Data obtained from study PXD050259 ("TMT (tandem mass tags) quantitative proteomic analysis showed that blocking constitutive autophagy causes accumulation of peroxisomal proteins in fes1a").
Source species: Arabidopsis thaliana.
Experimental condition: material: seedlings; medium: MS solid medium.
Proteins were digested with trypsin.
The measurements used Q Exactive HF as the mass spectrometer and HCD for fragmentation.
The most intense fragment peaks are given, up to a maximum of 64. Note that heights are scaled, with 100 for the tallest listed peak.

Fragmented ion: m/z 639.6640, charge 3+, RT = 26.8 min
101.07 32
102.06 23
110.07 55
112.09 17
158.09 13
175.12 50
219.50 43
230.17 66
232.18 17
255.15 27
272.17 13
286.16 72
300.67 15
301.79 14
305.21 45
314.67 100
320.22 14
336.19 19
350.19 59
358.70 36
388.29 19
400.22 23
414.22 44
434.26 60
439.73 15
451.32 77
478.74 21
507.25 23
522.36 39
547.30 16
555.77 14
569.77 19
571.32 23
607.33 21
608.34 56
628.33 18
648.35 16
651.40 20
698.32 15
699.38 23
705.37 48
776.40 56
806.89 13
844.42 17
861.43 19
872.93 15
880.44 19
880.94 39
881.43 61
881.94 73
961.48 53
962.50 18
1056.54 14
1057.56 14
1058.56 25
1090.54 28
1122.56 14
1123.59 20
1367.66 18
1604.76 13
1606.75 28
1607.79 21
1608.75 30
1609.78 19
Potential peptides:
1. [TMTpro]-RC[Carbamidomethyl]QEMEQEAK[TMTpro] (prob. 0.90)
Modified residues: a TMTpro tag on the N-terminus, carbamidomethylation on C2 and a TMTpro tag on K10 | Calculated mass: 1915.9741 Da | Bonds covered: 5 of 9 | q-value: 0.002 | Measured neutral mass: 1915.970 Da | Stretches of unproven order: R1-E4, M5-E6
Identified fragments: 451.32 [y1], 522.36 [y2], 651.40 [y3], 439.73 [b4++], 569.77 [b6++], 698.32 [b8++], 861.43 [b4-NH3], 101.07 [immonium Q], 102.06 [immonium E], 112.09 [immonium R-NH3], 305.21 [tag ion]